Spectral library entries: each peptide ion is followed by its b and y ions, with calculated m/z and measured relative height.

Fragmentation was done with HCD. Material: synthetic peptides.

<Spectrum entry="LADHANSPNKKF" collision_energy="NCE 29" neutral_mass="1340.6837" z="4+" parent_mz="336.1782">
<peakList>
  <pt MZ="166.086" h="90" ion="y1"/>
  <pt MZ="185.128" h="9" ion="b2"/>
  <pt MZ="294.181" h="62" ion="y2"/>
  <pt MZ="311.651" h="6" ion="b6++"/>
  <pt MZ="317.190" h="71" ion="y5++"/>
  <pt MZ="348.186" h="100" ion="y9+++"/>
  <pt MZ="360.706" h="25" ion="y6++"/>
  <pt MZ="386.528" h="48" ion="y10+++"/>
  <pt MZ="410.207" h="80" ion="y11+++"/>
  <pt MZ="417.727" h="6" ion="y7++"/>
  <pt MZ="422.276" h="38" ion="y3"/>
  <pt MZ="453.246" h="36" ion="y8++"/>
  <pt MZ="521.775" h="40" ion="y9++"/>
  <pt MZ="536.319" h="26" ion="y4"/>
  <pt MZ="579.289" h="8" ion="y10++"/>
  <pt MZ="622.294" h="7" ion="b6"/>
  <pt MZ="633.372" h="58" ion="y5"/>
  <pt MZ="720.404" h="13" ion="y6"/>
  <pt MZ="834.447" h="9" ion="y7"/>
  <pt MZ="905.484" h="10" ion="y8"/>
</peakList>
</Spectrum>

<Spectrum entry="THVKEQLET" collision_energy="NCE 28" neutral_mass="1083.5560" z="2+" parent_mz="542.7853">
<peakList>
  <pt MZ="120.066" h="12" ion="y1"/>
  <pt MZ="239.114" h="78" ion="b2"/>
  <pt MZ="338.182" h="23" ion="b3"/>
  <pt MZ="418.735" h="28" ion="b7++"/>
  <pt MZ="483.256" h="100" ion="b8++"/>
  <pt MZ="492.261" h="35" ion="y8++"/>
  <pt MZ="723.378" h="25" ion="b6"/>
  <pt MZ="747.388" h="30" ion="y6"/>
  <pt MZ="836.462" h="32" ion="b7"/>
  <pt MZ="846.457" h="73" ion="y7"/>
  <pt MZ="965.505" h="19" ion="b8"/>
</peakList>
</Spectrum>

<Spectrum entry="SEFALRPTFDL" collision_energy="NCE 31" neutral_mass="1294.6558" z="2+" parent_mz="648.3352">
<peakList>
  <pt MZ="132.102" h="18" ion="y1"/>
  <pt MZ="217.082" h="96" ion="b2"/>
  <pt MZ="247.129" h="32" ion="y2"/>
  <pt MZ="364.150" h="39" ion="b3"/>
  <pt MZ="394.197" h="6" ion="y3"/>
  <pt MZ="435.187" h="13" ion="b4"/>
  <pt MZ="592.298" h="24" ion="y5"/>
  <pt MZ="704.373" h="41" ion="b6"/>
  <pt MZ="748.399" h="45" ion="y6"/>
  <pt MZ="801.425" h="22" ion="b7"/>
  <pt MZ="861.483" h="69" ion="y7"/>
  <pt MZ="902.473" h="11" ion="b8"/>
  <pt MZ="932.520" h="85" ion="y8"/>
  <pt MZ="1049.542" h="16" ion="b9"/>
  <pt MZ="1079.588" h="100" ion="y9"/>
  <pt MZ="1164.568" h="24" ion="b10"/>
</peakList>
</Spectrum>

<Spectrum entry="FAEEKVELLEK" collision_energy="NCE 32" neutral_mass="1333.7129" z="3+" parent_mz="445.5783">
<peakList>
  <pt MZ="147.113" h="81" ion="y1"/>
  <pt MZ="219.113" h="47" ion="b2"/>
  <pt MZ="276.155" h="55" ion="y2"/>
  <pt MZ="348.155" h="7" ion="b3"/>
  <pt MZ="389.239" h="41" ion="y3"/>
  <pt MZ="429.768" h="28" ion="y7++"/>
  <pt MZ="477.198" h="5" ion="b4"/>
  <pt MZ="494.290" h="22" ion="y8++"/>
  <pt MZ="502.324" h="42" ion="y4"/>
  <pt MZ="558.811" h="16" ion="y9++"/>
  <pt MZ="594.330" h="100" ion="y10++"/>
  <pt MZ="605.293" h="1" ion="b5"/>
  <pt MZ="631.366" h="57" ion="y5"/>
  <pt MZ="704.361" h="3" ion="b6"/>
  <pt MZ="730.435" h="64" ion="y6"/>
  <pt MZ="833.404" h="4" ion="b7"/>
  <pt MZ="858.529" h="27" ion="y7"/>
  <pt MZ="946.488" h="3" ion="b8"/>
  <pt MZ="987.572" h="18" ion="y8"/>
</peakList>
</Spectrum>

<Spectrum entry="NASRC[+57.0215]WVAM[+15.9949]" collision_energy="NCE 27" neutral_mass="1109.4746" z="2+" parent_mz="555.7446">
<peakList>
  <pt MZ="166.053" h="84" ion="y1"/>
  <pt MZ="186.087" h="7" ion="b2"/>
  <pt MZ="237.090" h="100" ion="y2"/>
  <pt MZ="336.159" h="5" ion="y3"/>
  <pt MZ="388.169" h="3" ion="b6++"/>
  <pt MZ="429.220" h="2" ion="b4"/>
  <pt MZ="437.703" h="5" ion="b7++"/>
  <pt MZ="473.222" h="3" ion="b8++"/>
  <pt MZ="498.723" h="1" ion="y8++"/>
  <pt MZ="589.251" h="4" ion="b5"/>
  <pt MZ="775.330" h="22" ion="b6"/>
  <pt MZ="838.370" h="4" ion="y6"/>
  <pt MZ="874.399" h="77" ion="b7"/>
  <pt MZ="925.402" h="18" ion="y7"/>
  <pt MZ="945.436" h="44" ion="b8"/>
  <pt MZ="996.439" h="2" ion="y8"/>
</peakList>
</Spectrum>

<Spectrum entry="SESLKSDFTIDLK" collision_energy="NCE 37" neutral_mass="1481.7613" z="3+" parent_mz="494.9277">
<peakList>
  <pt MZ="147.113" h="54" ion="y1"/>
  <pt MZ="217.082" h="54" ion="b2"/>
  <pt MZ="260.197" h="100" ion="y2"/>
  <pt MZ="304.114" h="11" ion="b3"/>
  <pt MZ="375.224" h="41" ion="y3"/>
  <pt MZ="417.198" h="2" ion="b4"/>
  <pt MZ="426.229" h="1" ion="y7++"/>
  <pt MZ="488.308" h="26" ion="y4"/>
  <pt MZ="533.793" h="15" ion="y9++"/>
  <pt MZ="545.293" h="2" ion="b5"/>
  <pt MZ="589.356" h="25" ion="y5"/>
  <pt MZ="632.325" h="3" ion="b6"/>
  <pt MZ="633.851" h="4" ion="y11++"/>
  <pt MZ="736.424" h="13" ion="y6"/>
  <pt MZ="747.352" h="11" ion="b7"/>
  <pt MZ="851.451" h="9" ion="y7"/>
  <pt MZ="894.420" h="3" ion="b8"/>
  <pt MZ="938.483" h="36" ion="y8"/>
  <pt MZ="1066.578" h="12" ion="y9"/>
</peakList>
</Spectrum>

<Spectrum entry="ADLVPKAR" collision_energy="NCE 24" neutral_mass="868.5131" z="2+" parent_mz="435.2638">
<peakList>
  <pt MZ="175.119" h="2" ion="y1"/>
  <pt MZ="187.071" h="4" ion="b2"/>
  <pt MZ="236.156" h="7" ion="y4++"/>
  <pt MZ="285.690" h="4" ion="y5++"/>
  <pt MZ="300.155" h="44" ion="b3"/>
  <pt MZ="342.232" h="14" ion="y6++"/>
  <pt MZ="374.251" h="1" ion="y3"/>
  <pt MZ="399.224" h="7" ion="b4"/>
  <pt MZ="399.745" h="7" ion="y7++"/>
  <pt MZ="471.304" h="100" ion="y4"/>
  <pt MZ="570.372" h="11" ion="y5"/>
  <pt MZ="683.456" h="5" ion="y6"/>
</peakList>
</Spectrum>

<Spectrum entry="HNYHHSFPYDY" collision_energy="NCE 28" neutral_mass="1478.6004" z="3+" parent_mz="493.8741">
<peakList>
  <pt MZ="182.081" h="100" ion="y1"/>
  <pt MZ="252.109" h="14" ion="b2"/>
  <pt MZ="297.108" h="35" ion="y2"/>
  <pt MZ="345.149" h="10" ion="b5++"/>
  <pt MZ="388.665" h="30" ion="b6++"/>
  <pt MZ="415.172" h="6" ion="b3"/>
  <pt MZ="462.199" h="84" ion="b7++"/>
  <pt MZ="510.725" h="43" ion="b8++"/>
  <pt MZ="552.231" h="15" ion="b4"/>
  <pt MZ="557.224" h="2" ion="y4"/>
  <pt MZ="592.257" h="20" ion="b9++"/>
  <pt MZ="649.771" h="81" ion="b10++"/>
  <pt MZ="689.290" h="12" ion="b5"/>
  <pt MZ="776.322" h="9" ion="b6"/>
  <pt MZ="923.391" h="27" ion="b7"/>
</peakList>
</Spectrum>

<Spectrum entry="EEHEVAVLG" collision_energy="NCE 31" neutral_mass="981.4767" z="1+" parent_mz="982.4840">
<peakList>
  <pt MZ="396.151" h="37" ion="b3"/>
  <pt MZ="525.194" h="93" ion="b4"/>
  <pt MZ="624.262" h="58" ion="b5"/>
  <pt MZ="695.299" h="100" ion="b6"/>
  <pt MZ="794.368" h="56" ion="b7"/>
  <pt MZ="907.452" h="15" ion="b8"/>
</peakList>
</Spectrum>

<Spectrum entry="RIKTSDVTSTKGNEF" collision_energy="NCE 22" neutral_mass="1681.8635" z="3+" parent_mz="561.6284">
<peakList>
  <pt MZ="166.086" h="60" ion="y1"/>
  <pt MZ="270.192" h="4" ion="b2"/>
  <pt MZ="293.687" h="6" ion="b5++"/>
  <pt MZ="295.129" h="4" ion="y2"/>
  <pt MZ="351.201" h="50" ion="b6++"/>
  <pt MZ="391.688" h="3" ion="y7++"/>
  <pt MZ="398.287" h="3" ion="b3"/>
  <pt MZ="400.735" h="100" ion="b7++"/>
  <pt MZ="442.211" h="10" ion="y8++"/>
  <pt MZ="451.259" h="56" ion="b8++"/>
  <pt MZ="466.193" h="3" ion="y4"/>
  <pt MZ="491.746" h="7" ion="y9++"/>
  <pt MZ="494.775" h="15" ion="b9++"/>
  <pt MZ="499.335" h="4" ion="b4"/>
  <pt MZ="545.299" h="5" ion="b10++"/>
  <pt MZ="586.367" h="5" ion="b5"/>
  <pt MZ="594.288" h="8" ion="y5"/>
  <pt MZ="609.346" h="16" ion="b11++"/>
  <pt MZ="637.857" h="3" ion="b12++"/>
  <pt MZ="694.878" h="24" ion="b13++"/>
  <pt MZ="695.336" h="23" ion="y6"/>
  <pt MZ="701.394" h="12" ion="b6"/>
  <pt MZ="759.400" h="90" ion="b14++"/>
  <pt MZ="782.368" h="56" ion="y7"/>
  <pt MZ="800.462" h="11" ion="b7"/>
  <pt MZ="883.416" h="65" ion="y8"/>
  <pt MZ="982.484" h="12" ion="y9"/>
</peakList>
</Spectrum>

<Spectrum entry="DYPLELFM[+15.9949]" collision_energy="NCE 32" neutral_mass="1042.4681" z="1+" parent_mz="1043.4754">
<peakList>
  <pt MZ="166.053" h="73" ion="y1"/>
  <pt MZ="279.098" h="22" ion="b2"/>
  <pt MZ="313.122" h="100" ion="y2"/>
  <pt MZ="376.150" h="47" ion="b3"/>
  <pt MZ="426.206" h="25" ion="y3"/>
  <pt MZ="489.234" h="25" ion="b4"/>
  <pt MZ="555.248" h="9" ion="y4"/>
  <pt MZ="618.277" h="48" ion="b5"/>
  <pt MZ="668.332" h="3" ion="y5"/>
  <pt MZ="731.361" h="22" ion="b6"/>
  <pt MZ="765.385" h="49" ion="y6"/>
  <pt MZ="878.429" h="4" ion="b7"/>
</peakList>
</Spectrum>

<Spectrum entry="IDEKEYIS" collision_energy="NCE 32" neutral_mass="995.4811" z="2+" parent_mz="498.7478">
<peakList>
  <pt MZ="106.050" h="46" ion="y1"/>
  <pt MZ="219.134" h="9" ion="y2"/>
  <pt MZ="229.118" h="30" ion="b2"/>
  <pt MZ="358.161" h="8" ion="b3"/>
  <pt MZ="446.227" h="2" ion="b7++"/>
  <pt MZ="486.256" h="11" ion="b4"/>
  <pt MZ="615.298" h="29" ion="b5"/>
  <pt MZ="639.335" h="7" ion="y5"/>
  <pt MZ="768.377" h="15" ion="y6"/>
  <pt MZ="778.362" h="100" ion="b6"/>
  <pt MZ="883.404" h="23" ion="y7"/>
  <pt MZ="891.446" h="9" ion="b7"/>
</peakList>
</Spectrum>